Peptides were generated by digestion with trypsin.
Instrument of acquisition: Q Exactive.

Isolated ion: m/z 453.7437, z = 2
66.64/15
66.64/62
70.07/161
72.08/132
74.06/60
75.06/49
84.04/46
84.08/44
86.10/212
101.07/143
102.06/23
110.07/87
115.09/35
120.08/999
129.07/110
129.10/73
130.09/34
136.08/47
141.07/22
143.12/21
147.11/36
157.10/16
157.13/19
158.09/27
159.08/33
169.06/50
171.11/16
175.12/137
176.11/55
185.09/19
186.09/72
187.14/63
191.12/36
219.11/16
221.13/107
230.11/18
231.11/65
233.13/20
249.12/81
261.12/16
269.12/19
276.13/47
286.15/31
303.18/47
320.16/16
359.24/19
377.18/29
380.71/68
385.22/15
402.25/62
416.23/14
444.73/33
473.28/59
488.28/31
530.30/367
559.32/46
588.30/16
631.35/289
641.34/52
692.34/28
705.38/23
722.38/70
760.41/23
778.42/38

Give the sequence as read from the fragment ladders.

Precursor m/z = 453.7437, charge = 2+, neutral mass = 905.473 Da.

The y series is read from the C-terminus and starts from water plus a proton (19.018):
y1 175.12: +156.10 = R
y2 303.18: +128.06 = Q
y3 402.25: +99.07 = V
y4 473.28: +71.03 = A
y5 530.30: +57.02 = G
y6 631.35: +101.05 = T
y7 778.42: +147.07 = F
Step from the last y ion to MH+: 128.06 = a gap that could be Q, or A + G

b ladder (N-terminus first), start = proton (1.007):
b? 129.07: +128.06 = a gap that could be Q, or A + G
b? 276.13: +147.06 = F
b? 377.18: +101.05 = T

From these steps alone: <128.06>FTGAVQR.

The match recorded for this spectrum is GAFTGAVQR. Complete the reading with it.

GA weighs 128.059, for the gap of 128.06.
Its calculated mass is 905.472 Da, and the precursor gives 905.473.

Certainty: 0.99
Annotated peaks:
m/z 175.12: y1
m/z 303.18: y2
m/z 402.25: y3
m/z 473.28: y4
m/z 530.30: y5
m/z 631.35: y6
m/z 778.42: y7
m/z 129.07: b2
m/z 276.13: b3
m/z 377.18: b4
m/z 158.09: y1-17
m/z 286.15: y2-17
m/z 385.22: y3-17
m/z 760.41: y7-18
m/z 380.71: y7-18^2
m/z 416.23: y8-18^2
m/z 101.07: a2
m/z 444.73: parent-18^2
m/z 141.07: internal-TG-18
m/z 143.12: internal-AV-28
m/z 159.08: internal-TG
m/z 171.11: internal-AV
m/z 191.12: internal-AF-28
m/z 219.11: internal-AF
m/z 221.13: internal-FT-28
m/z 230.11: internal-TGA
m/z 231.11: internal-FT-18
m/z 249.12: internal-FT
m/z 320.16: internal-AFT
m/z 72.08: Imm-V
m/z 74.06: Imm-T
m/z 84.04: Imm-Q-17
m/z 120.08: Imm-F
Likely interfering peptide: GQYAEALR, charge 2, m/z 454.24; its peaks: b2 186.09, y3 359.24, y4 488.28, y5 559.32, y6 722.38